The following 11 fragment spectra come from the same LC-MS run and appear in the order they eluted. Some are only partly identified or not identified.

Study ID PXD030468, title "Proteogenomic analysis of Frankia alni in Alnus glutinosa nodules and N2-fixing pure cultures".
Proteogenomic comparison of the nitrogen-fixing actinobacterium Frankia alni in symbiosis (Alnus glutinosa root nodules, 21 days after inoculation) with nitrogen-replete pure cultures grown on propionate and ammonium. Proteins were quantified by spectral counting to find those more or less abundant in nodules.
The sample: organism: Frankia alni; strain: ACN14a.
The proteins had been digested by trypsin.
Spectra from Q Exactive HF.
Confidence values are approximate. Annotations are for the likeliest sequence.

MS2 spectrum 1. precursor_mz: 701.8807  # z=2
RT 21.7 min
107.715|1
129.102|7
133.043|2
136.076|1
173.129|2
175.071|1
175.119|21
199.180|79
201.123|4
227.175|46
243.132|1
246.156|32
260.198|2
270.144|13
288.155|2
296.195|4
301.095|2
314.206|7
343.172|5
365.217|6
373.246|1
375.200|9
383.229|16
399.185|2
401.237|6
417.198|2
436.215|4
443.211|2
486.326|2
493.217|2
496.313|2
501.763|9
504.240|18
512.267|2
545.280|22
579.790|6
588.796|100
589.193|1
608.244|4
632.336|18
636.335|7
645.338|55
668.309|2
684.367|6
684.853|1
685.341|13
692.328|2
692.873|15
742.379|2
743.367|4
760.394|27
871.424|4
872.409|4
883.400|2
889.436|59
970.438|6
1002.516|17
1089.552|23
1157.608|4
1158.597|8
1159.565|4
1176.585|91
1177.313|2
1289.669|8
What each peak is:
- IS-28 internal, 173.129
- SS internal, 175.071
- y1, 175.119
- a2, 199.180
- IS internal, 201.123
- b2, 227.175
- IE internal, 243.132
- ISS-18 internal, 270.144
- ISS internal, 288.155
- b3-18, 296.195
- b3, 314.206
- a4, 373.246
- y3, 375.200
- b4-18, 383.229
- b4, 401.237
- SSIE internal, 417.198
- y7-18^2+, 436.215
- b5-18, 496.313
- y8^2+, 501.763
- y4, 504.240
- y9^2+, 545.280
- y10-18^2+, 579.790
- y10^2+, 588.796
- y5, 632.336
- y11-18^2+, 636.335
- y11^2+, 645.338
- parent-18^2+, 692.873
- y6-18, 742.379
- y6-17, 743.367
- y6, 760.394
- y7-18, 871.424
- y7-17, 872.409
- y7, 889.436
- y8, 1002.516
- y9, 1089.552
- y10-17, 1159.565
- y10, 1176.585
- y11, 1289.669
Match: IISSIEQKEE(+14.02)GR - 0.45; or IISSIEQKEEGR(+14.02) - 0.15; or IISSIEQKE(+14.02)EGR - 0.15
Neutral mass: 1401.747 Da

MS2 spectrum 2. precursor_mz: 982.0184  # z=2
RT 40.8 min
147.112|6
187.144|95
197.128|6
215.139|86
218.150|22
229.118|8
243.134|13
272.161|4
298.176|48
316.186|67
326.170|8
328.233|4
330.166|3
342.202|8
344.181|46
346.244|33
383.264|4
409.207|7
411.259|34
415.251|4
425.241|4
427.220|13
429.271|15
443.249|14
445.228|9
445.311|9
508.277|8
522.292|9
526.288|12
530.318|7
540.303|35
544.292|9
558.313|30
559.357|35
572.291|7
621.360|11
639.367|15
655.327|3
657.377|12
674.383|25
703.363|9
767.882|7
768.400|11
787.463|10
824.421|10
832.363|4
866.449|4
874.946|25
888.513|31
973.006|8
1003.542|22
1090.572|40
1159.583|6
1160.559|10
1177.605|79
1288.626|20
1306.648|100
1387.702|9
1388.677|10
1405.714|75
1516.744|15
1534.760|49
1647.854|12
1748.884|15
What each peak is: nothing assigned
Match: unknown
Neutral mass: 1962.022 Da

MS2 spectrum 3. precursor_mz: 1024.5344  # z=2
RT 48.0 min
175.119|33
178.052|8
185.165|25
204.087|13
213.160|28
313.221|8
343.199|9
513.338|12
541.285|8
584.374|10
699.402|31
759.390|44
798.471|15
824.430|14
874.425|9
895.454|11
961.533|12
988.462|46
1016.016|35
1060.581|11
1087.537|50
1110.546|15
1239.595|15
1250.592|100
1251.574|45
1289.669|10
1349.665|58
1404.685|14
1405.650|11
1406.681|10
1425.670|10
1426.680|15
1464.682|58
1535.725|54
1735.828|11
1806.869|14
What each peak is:
- y1, 175.119
- b3, 313.221
- ASLA internal, 343.199
- b5, 513.338
- y5, 541.285
- b6, 584.374
- b7, 699.402
- y7, 759.390
- b8, 798.471
- b16-18^2+, 824.430
- y8, 874.425
- b9, 961.533
- y9, 988.462
- parent-17^2+, 1016.016
- y10, 1087.537
- y11, 1250.592
- b12, 1289.669
- y12, 1349.665
- y13, 1464.682
- y14, 1535.725
- y16, 1735.828
- y17, 1806.869
Match: KLASLADVYVNDAFGTAHR - 0.75
Neutral mass: 2047.054 Da

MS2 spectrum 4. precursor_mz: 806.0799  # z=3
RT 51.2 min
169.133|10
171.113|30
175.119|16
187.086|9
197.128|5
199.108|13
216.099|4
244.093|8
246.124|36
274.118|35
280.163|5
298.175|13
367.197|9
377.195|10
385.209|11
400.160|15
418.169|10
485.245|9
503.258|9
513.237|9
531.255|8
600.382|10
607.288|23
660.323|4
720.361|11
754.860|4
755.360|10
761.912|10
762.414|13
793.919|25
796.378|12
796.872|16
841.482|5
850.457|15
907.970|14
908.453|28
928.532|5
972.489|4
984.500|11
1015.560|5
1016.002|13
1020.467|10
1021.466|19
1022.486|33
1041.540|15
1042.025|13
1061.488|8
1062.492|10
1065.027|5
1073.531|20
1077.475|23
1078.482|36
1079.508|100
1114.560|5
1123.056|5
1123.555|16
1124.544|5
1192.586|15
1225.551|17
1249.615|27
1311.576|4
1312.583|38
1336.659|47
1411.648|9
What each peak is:
- b2, 171.113
- b4-18, 367.197
- b4, 385.209
- y13^2+, 793.919
- y14^2+, 850.457
- y15^2+, 907.970
- b9-18, 908.453
- y16^2+, 972.489
- y17^2+, 1016.002
- y18-17^2+, 1065.027
- y18^2+, 1073.531
- y19-17^2+, 1114.560
- y19^2+, 1123.056
- y19^2+ M+1, 1123.555
- b12-17, 1249.615
- b13-17, 1336.659
Match: GIVDSEDLPLNISREM(+15.99)LQQNK selected as M+1 - 0.90
Theoretical neutral mass: 2414.2111 Da
Share of listed intensity explained: 28%
Neutral mass: 2415.218 Da (M+1 peak)

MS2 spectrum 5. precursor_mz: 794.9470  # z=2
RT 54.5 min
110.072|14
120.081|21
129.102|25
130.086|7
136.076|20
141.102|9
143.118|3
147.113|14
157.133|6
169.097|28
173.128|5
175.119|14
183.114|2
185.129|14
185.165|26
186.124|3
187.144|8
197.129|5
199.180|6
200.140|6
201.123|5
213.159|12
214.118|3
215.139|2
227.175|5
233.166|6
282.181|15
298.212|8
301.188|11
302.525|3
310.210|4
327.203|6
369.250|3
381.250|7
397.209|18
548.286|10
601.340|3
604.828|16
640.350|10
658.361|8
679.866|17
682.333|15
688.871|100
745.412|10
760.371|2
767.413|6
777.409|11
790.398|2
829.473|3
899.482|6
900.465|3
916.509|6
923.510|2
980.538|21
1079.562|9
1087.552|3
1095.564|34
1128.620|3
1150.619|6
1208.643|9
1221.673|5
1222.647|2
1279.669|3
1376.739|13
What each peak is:
- imm F, 120.081
- PA-28 internal, 141.102
- AL-28 internal, 157.133
- PA internal, 169.097
- y1, 175.119
- AL internal, 185.129
- a2, 185.165
- GK internal, 186.124
- LT-28 internal, 187.144
- LT-18 internal, 197.129
- b2, 213.159
- LT internal, 215.139
- LPA internal, 282.181
- b3, 310.210
- b4, 381.250
- PALN(+0.98) internal, 397.209
- y10^2+, 548.286
- y11^2+, 604.828
- y12^2+, 640.350
- y13-18^2+, 679.866
- y6, 682.333
- y13^2+, 688.871
- y14^2+, 745.412
- y7-18, 777.409
- y8, 923.510
- y9, 980.538
- y10, 1095.564
- y11, 1208.643
- y12, 1279.669
- y13, 1376.739
Match: VLPALN(+0.98)GKLTGMAFR - 0.99
Theoretical neutral mass: 1587.8807 Da
Mass error: -0.8 ppm
Share of listed intensity explained: 68%
Neutral mass: 1587.879 Da

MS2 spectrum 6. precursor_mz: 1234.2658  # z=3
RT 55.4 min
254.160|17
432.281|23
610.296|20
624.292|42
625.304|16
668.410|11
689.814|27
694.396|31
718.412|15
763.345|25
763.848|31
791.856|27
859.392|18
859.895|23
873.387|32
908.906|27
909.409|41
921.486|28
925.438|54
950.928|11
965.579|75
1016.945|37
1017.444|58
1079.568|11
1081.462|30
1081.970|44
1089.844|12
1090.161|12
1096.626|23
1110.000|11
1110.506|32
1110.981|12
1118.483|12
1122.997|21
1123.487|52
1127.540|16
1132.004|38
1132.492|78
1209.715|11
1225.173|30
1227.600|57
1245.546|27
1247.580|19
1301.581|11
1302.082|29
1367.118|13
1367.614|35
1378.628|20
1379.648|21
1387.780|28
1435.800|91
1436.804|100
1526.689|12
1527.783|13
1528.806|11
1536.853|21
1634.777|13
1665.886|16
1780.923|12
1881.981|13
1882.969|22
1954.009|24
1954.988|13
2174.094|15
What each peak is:
- b2, 254.160
- y4, 432.281
- b12^2+, 624.292
- y6, 668.410
- b13^2+, 689.814
- y13^2+, 718.412
- b14^2+, 763.345
- b14^2+ M+1, 763.848
- b15^2+, 791.856
- b16^2+, 873.387
- b17^2+, 908.906
- b17^2+ M+1, 909.409
- b9, 925.438
- b18-17^2+, 950.928
- y9, 965.579
- b19^2+, 1016.945
- b19^2+ M+1, 1017.444
- b20^2+, 1081.462
- b20^2+ M+1, 1081.970
- y10, 1096.626
- b11, 1110.506
- b21-18^2+, 1122.997
- b21-17^2+, 1123.487
- b21^2+, 1132.004
- y11, 1209.715
- parent-17^3+, 1227.600
- b12, 1247.580
- b24^2+, 1301.581
- b24^2+ M+1, 1302.082
- b25^2+, 1367.118
- b25^2+ M+1, 1367.614
- b13, 1378.628
- y13, 1435.800
- y13 M+1, 1436.804
- y14, 1536.853
- y15, 1665.886
- y16, 1780.923
- y17, 1881.981
- y17 M+1, 1882.969
Match: RPEEIGAGDQGHMFGYATDETPELMPLSHVLATK selected as M+3 - 0.98
Theoretical neutral mass: 3696.7552 Da
Share of listed intensity explained: 71%
Neutral mass: 3699.776 Da (M+3 peak)

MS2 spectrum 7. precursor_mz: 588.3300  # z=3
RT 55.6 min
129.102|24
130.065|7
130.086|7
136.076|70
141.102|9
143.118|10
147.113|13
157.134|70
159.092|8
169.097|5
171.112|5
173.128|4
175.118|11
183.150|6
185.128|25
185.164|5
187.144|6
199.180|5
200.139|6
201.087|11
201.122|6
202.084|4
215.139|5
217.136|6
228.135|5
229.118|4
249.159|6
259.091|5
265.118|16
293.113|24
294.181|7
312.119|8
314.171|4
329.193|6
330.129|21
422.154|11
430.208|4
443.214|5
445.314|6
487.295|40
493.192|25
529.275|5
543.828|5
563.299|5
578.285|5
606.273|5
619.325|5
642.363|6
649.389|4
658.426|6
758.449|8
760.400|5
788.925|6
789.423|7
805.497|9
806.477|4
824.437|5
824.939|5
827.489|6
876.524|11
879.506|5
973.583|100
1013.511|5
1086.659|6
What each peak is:
- y1-18, 129.102
- y1-17, 130.086
- y1, 147.113
- a2, 157.134
- b2, 185.128
- y2, 294.181
- ASDR internal, 430.208
- y5, 649.389
- y13^2+, 788.925
- y13^2+ M+1, 789.423
- y14^2+, 824.437
- y14^2+ M+1, 824.939
- y7, 876.524
- b9, 1013.511
Match: LASDRNIDQVLLEFK selected as M+2 - 0.75
Neutral mass: 1761.968 Da (M+2 peak)

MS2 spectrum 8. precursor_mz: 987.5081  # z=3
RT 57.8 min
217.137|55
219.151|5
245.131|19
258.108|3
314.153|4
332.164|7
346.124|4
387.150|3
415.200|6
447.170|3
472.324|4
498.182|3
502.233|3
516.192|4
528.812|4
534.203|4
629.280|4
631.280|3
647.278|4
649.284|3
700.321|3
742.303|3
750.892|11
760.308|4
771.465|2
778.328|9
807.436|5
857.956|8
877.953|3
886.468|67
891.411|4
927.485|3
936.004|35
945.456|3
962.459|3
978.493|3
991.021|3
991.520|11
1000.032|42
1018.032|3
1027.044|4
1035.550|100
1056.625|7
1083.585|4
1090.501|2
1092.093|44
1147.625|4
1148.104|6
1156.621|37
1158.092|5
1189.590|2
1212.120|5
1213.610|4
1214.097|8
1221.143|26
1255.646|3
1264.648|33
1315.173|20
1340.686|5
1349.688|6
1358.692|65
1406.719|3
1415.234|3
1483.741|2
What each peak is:
- a2, 217.137
- b2, 245.131
- b3-18, 314.153
- b3, 332.164
- SEE internal, 346.124
- b4-18, 415.200
- TSEE internal, 447.170
- b5-18, 502.233
- y9^2+, 528.812
- b6-18, 631.280
- b6, 649.284
- y14^2+, 750.892
- b7-18, 760.308
- b7, 778.328
- y15^2+, 807.436
- y16^2+, 857.956
- y17-17^2+, 877.953
- y17^2+, 886.468
- b8, 891.411
- y18-17^2+, 927.485
- y18^2+, 936.004
- b9, 962.459
- y19-18^2+, 991.021
- y19-17^2+, 991.520
- y19^2+, 1000.032
- y20-17^2+, 1027.044
- y20^2+, 1035.550
- y9, 1056.625
- y21-17^2+, 1083.585
- b10, 1090.501
- y21^2+, 1092.093
- y22-18^2+, 1147.625
- y22-17^2+, 1148.104
- y22^2+, 1156.621
- b11, 1189.590
- y23-18^2+, 1212.120
- y23^2+, 1221.143
- y24-18^2+, 1255.646
- y24^2+, 1264.648
- y25^2+, 1315.173
- y26-18^2+, 1349.688
- y26^2+, 1358.692
- y27-17^2+, 1406.719
- y27^2+, 1415.234
- y14-17, 1483.741
Match: MISTSEEIAQVGTISANGDRE(+14.02)IGE(+14.02)LIAK - 0.30; or MISTSEEIAQVGTISANGDR(+14.02)E(+14.02)IGELIAK - 0.20; or MISTSEEIAQVGTISANGDR(+14.02)EIGE(+14.02)LIAK - 0.20
Neutral mass: 2959.502 Da

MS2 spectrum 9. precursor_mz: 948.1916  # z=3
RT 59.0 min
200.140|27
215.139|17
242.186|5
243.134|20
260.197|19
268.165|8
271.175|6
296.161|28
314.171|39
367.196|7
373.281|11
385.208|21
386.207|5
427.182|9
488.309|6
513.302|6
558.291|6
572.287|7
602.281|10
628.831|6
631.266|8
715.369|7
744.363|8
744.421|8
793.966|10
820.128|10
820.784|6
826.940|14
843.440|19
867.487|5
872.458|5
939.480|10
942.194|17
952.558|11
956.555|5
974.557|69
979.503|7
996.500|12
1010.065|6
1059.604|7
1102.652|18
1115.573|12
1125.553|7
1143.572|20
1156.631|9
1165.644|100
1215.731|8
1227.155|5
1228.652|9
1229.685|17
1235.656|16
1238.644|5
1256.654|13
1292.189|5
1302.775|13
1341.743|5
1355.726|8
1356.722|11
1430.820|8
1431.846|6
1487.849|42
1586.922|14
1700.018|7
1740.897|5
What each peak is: nothing assigned
Match: unidentified
Neutral mass: 2841.553 Da

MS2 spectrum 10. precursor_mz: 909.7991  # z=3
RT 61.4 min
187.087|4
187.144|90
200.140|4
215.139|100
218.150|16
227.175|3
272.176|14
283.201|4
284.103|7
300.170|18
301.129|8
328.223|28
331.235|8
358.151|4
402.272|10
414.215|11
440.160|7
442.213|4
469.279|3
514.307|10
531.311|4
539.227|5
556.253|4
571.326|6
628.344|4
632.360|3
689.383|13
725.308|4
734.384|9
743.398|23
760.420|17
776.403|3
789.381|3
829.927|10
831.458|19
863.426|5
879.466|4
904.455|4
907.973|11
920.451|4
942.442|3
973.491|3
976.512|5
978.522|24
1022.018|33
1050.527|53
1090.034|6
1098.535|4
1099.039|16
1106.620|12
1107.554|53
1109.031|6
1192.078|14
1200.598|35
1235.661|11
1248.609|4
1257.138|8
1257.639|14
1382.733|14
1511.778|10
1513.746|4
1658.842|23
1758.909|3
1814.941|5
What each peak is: nothing assigned
Match: unknown
Neutral mass: 2726.375 Da

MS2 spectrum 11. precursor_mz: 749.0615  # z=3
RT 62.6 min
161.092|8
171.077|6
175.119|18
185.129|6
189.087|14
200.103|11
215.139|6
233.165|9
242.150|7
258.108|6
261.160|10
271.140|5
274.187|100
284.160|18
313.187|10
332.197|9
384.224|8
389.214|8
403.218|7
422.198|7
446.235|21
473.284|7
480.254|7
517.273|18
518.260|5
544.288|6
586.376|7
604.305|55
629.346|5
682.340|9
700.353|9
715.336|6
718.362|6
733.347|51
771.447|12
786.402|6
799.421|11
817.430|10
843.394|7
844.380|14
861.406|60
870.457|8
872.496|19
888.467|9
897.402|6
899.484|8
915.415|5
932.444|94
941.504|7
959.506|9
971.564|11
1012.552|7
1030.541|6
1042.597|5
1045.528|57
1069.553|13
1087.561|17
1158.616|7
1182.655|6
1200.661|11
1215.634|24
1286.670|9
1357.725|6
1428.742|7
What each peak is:
- a2, 161.092
- b2-18, 171.077
- y1, 175.119
- b2, 189.087
- AAG internal, 200.103
- VAA internal, 242.150
- AAAG internal, 271.140
- y2, 274.187
- b3-18, 284.160
- VAAA internal, 313.187
- y3, 389.214
- b4, 403.218
- y8-17^2+, 422.198
- y4, 446.235
- y5, 517.273
- b7-18, 700.353
- b7, 718.362
- b8-18, 799.421
- b8, 817.430
- b9-18, 870.457
- b9, 888.467
- b10, 959.506
- b11, 1030.541
- b12-18, 1069.553
- b12, 1087.561
Match: STLTDSLVAAAGIIAQ(+0.98)DVAGDVR selected as M+1 - 0.80; or STLTDSLVAAAGIIAQDVAGDVR selected as M+2 - 0.10
Neutral mass: 2244.163 Da (M+1 peak)